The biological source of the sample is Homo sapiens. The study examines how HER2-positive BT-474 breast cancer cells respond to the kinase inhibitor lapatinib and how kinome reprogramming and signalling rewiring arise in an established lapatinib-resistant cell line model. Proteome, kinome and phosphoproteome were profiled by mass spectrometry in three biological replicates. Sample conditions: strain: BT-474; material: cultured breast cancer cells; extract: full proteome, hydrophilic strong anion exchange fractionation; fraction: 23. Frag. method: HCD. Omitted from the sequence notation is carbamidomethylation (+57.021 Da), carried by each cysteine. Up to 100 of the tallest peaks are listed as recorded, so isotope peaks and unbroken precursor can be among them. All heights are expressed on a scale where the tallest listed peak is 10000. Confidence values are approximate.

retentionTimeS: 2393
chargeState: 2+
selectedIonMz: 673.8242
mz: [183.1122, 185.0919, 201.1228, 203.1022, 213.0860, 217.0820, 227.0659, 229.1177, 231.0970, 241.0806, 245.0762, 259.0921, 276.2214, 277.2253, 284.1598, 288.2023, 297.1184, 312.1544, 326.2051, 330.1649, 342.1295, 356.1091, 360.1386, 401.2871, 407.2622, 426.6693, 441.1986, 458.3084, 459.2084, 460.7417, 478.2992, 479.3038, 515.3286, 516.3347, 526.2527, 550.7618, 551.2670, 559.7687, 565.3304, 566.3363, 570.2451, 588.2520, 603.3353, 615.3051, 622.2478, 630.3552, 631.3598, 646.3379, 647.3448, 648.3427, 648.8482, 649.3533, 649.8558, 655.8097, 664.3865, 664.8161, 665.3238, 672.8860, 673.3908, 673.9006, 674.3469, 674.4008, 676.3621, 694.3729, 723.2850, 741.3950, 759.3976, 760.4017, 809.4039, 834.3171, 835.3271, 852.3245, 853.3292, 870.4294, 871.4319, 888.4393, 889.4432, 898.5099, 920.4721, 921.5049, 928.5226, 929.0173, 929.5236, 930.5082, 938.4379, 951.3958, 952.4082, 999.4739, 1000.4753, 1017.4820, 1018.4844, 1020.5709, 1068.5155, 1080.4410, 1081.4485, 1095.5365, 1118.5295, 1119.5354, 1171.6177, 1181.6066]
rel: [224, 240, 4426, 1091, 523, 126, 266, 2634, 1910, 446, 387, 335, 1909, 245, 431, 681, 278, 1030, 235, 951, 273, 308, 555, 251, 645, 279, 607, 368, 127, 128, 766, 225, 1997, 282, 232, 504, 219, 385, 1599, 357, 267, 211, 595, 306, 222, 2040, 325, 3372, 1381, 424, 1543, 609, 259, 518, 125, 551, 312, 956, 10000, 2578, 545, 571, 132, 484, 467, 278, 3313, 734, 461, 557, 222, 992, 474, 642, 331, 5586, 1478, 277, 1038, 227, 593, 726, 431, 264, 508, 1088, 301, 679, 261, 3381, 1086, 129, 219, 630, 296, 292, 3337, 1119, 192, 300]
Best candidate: DLTEEEDGGIIR (0.99)
PTMs: none | Molecular formula: C55H91N15O24 | Mass error: -1.7 ppm | Share of listed intensity explained: 51% | Bonds covered: 9 of 11 | Protein: Peptidyl-prolyl cis-trans isomerase FKBP4 (FKBP4, Q02790) | Protein's organism: Homo sapiens | Residues whose order the peaks leave open: D1-L2, I11-R12
Marked peaks: 888.4393 y8, 201.1228 a2, 1017.4820 y9, 1118.5295 y10, 759.3976 y7, 229.1177 b2, 630.3552 y6, 515.3286 y5, 231.0970 internal TE, 889.4432 y8 iso1, 1119.5354 y10 iso1, 203.1022 internal TE-CO, 1018.4844 y9 iso1, 312.1544 b3-H2O, 330.1649 b3, 760.4017 y7 iso1, 288.2023 y2, 999.4739 y9-H2O, 870.4294 y8-H2O, 441.1986 b4-H2O, 360.1386 internal TEE, 664.8161 parent-H2O++, 213.0860 internal TE-H2O, 550.7618 y10-H2O++, 241.0806 internal EE-H2O, 245.0762 internal ED, 559.7687 y10++, 458.3084 y4, 259.0921 internal EE, 871.4319 y8-H2O iso1, 631.3598 y6 iso1, 665.3238 parent-H2O++ iso1, 516.3347 y5 iso1, 342.1295 internal TEE-H2O, 570.2451 b5-H2O, 227.0659 internal ED-H2O, 1000.4753 y9-H2O iso1, 401.2871 y3, 551.2670 y10-H2O++ iso1, 588.2520 b5, 459.2084 b4, 217.0820 internal ED-CO